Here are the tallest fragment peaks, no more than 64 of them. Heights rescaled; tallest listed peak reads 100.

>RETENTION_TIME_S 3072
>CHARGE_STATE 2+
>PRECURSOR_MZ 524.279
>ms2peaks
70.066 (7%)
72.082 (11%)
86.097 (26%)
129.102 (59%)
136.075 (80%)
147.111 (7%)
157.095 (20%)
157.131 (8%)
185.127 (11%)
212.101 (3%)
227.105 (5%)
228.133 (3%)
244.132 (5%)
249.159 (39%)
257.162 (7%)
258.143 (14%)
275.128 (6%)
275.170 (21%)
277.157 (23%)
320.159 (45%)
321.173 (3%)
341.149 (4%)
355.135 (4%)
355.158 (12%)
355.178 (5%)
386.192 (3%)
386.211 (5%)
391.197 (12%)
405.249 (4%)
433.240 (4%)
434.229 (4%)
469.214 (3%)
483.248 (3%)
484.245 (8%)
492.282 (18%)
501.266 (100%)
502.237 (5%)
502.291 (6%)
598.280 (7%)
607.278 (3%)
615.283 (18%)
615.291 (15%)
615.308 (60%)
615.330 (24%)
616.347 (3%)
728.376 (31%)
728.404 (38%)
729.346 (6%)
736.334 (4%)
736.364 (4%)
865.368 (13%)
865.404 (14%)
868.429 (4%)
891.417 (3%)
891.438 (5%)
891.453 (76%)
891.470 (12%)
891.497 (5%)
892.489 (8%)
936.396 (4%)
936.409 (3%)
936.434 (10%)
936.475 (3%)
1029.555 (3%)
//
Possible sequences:
  GVYLNPEQK | confident
PTMs: none
Elemental formula: C47H74N12O15
Calculated mass: 1046.5397 Da
Share of listed intensity explained: 72%
Backbone bonds with an ion: 6 of 8
Protein match: Phosphoenolpyruvate carboxykinase (Lreu_1313, A5VL46)
Protein's organism: Limosilactobacillus reuteri
Measured neutral mass: 1046.543 Da
Stretches of unproven order: G1-V2, P6-E7
Ion assignments: 70.066 is imm. P, 72.082 is imm. V, 86.097 is imm. L/I, 129.102 is a2, 136.075 is imm. Y, 147.111 is y1, 157.095 is b2, 212.101 is int(NP), 227.105 is int(PE), 228.133 is int(LN), 249.159 is int(YL-CO), 257.162 is y2-H2O, 258.143 is y2-NH3, 275.170 is y2, 277.157 is int(YL), 320.159 is b3, 341.149 is int(NPE), 355.158 is int(PEQ), 386.211 is y3-H2O, 391.197 is int(YLN), 405.249 is a4, 433.240 is b4, 483.248 is y4-H2O, 484.245 is y4-NH3, 501.266 is y4, 598.280 is y5-NH3, 615.308 is y5, 728.404 is y6, 891.453 is y7

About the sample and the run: Recorded for this sample: organism: Lactobacillus reuteri; strain: ATCC 23272; material: cell pellet; time: 60 h growth; medium: MRS broth, anaerobic. Protease for the digest: trypsin. Note that the instrument was TripleTOF 5600.